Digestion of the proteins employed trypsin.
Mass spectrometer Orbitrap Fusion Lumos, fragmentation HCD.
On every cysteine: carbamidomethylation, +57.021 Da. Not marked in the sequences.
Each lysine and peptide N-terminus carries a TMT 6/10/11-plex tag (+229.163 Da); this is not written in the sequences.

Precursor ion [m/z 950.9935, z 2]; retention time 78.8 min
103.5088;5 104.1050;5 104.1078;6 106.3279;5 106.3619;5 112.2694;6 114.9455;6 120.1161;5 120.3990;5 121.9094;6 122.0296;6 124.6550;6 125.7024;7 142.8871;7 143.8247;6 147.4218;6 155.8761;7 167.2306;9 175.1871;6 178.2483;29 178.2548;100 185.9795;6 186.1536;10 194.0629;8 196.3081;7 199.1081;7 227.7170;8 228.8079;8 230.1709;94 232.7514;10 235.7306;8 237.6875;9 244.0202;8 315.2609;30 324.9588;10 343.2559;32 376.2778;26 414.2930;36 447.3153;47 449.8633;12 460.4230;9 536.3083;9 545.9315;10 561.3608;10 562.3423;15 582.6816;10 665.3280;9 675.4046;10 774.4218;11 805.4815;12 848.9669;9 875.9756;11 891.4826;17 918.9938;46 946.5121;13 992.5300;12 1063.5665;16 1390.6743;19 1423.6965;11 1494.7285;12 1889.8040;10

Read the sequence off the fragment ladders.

The 2+ precursor at m/z 950.9935 corresponds to a neutral mass of 1899.972 Da.

The y series goes from the C-terminus, and its starting value is water plus a proton (19.018):
y1 376.2778: +357.2600 = K(+229.16)
y2 447.3153: +71.0375 = A
y3 562.3423: +115.0270 = D
MH+ exceeds the last y ion by 1338.64, corresponding to a gap, not read here

b series, read from the N-terminus, starting from a proton (1.007):
b1 343.2559: +342.2486 = L/I with the terminal +229.16
b2 414.2930: +71.0371 = A
b3 561.3608: +147.0678 = F
b4 675.4046: +114.0438 = N
b6 891.4826: +216.0780 = perhaps D + T, or E + S (order unknown)
b7 992.5300: +101.0474 = T
b8 1063.5665: +71.0365 = A

Given the precursor mass, the b ion at 1063.5665 and the y ion at 562.3423 break bonds that are 276.08 apart: perhaps E + M(+15.99) (order unknown)

So far the sequence reads LAFN[gap 216.0780]TA[gap 276.08]DAK, with masses in place of the unread parts. L stands for leucine or isoleucine, which have the same mass.

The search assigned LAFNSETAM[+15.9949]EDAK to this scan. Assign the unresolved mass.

The gap of 216.0780 is SE, calculated 216.075.
The gap of 276.08 is M[+15.9949]E, calculated 276.078.
Its calculated mass is 1899.965 Da, and the precursor gives 1899.972.

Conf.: 0.99
Peak labels:
- 376.2778: y_1+
- 447.3153: y_2+
- 562.3423: y_3+
- 343.2559: b_1+
- 414.2930: b_2+
- 561.3608: b_3+
- 675.4046: b_4+
- 891.4826: b_6+
- 992.5300: b_7+
- 1063.5665: b_8+
- 774.4218: y_5-CH4SO+
- 946.5121: y_7-CH4SO+
- 1423.6965: y_11-CH4SO+
- 1494.7285: y_12-CH4SO+
- 1390.6743: b_11-CH4SO+
- 315.2609: a_1+
- 918.9938: p-CH4SO++
- 230.1709: intact tag